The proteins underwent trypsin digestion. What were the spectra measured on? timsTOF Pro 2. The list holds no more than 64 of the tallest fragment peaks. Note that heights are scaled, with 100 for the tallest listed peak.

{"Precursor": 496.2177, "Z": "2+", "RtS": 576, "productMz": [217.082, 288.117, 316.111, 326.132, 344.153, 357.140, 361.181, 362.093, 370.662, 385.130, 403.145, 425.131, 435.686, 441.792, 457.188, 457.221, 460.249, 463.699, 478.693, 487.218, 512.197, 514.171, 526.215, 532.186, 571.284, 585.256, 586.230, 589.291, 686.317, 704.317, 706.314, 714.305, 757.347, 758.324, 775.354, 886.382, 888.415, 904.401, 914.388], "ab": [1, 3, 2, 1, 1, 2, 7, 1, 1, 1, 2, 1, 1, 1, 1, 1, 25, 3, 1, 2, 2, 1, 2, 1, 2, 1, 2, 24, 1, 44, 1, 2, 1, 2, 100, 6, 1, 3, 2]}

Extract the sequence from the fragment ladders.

The precursor's neutral mass is 990.421 Da, given m/z 496.2177 and charge 2+.

Series: y; read from: C-terminus; start: water plus a proton (19.018):
y ion 361.181: +342.163 = a gap that fits R + W (order open)
y ion 460.249: +99.068 = V
y ion 589.291: +129.042 = E
y ion 704.317: +115.026 = D
y ion 775.354: +71.037 = A
y ion 904.401: +129.047 = E
Difference between MH+ and the last y ion: 87.03 = S

b series, N-terminal residue first, counted from a proton (1.007):
b2 217.082: +216.075 = a gap that fits D + T, or E + S (order open)
b3 288.117: +71.035 = A
b4 403.145: +115.028 = D
b5 532.186: +129.041 = E

These singly charged ions give only part of the sequence: SEADEV(342.163 Da).

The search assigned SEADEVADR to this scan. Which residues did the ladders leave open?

Gap 342.163 -> ADR (342.165)
Total: 990.425 Da calculated, 990.421 Da from the precursor.

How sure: 99%
Annotated peaks: [(217.082, "b(2)"), (288.117, "b(3)"), (316.111, "internal EAD"), (344.153, "y(3)-NH3"), (361.181, "y(3)"), (385.130, "b(4)-H2O"), (403.145, "b(4)"), (460.249, "y(4)"), (514.171, "b(5)-H2O"), (532.186, "b(5)"), (571.284, "y(5)-H2O"), (589.291, "y(5)"), (704.317, "y(6)"), (757.347, "y(7)-H2O"), (758.324, "y(7)-NH3"), (775.354, "y(7)"), (886.382, "y(8)-H2O"), (904.401, "y(8)")]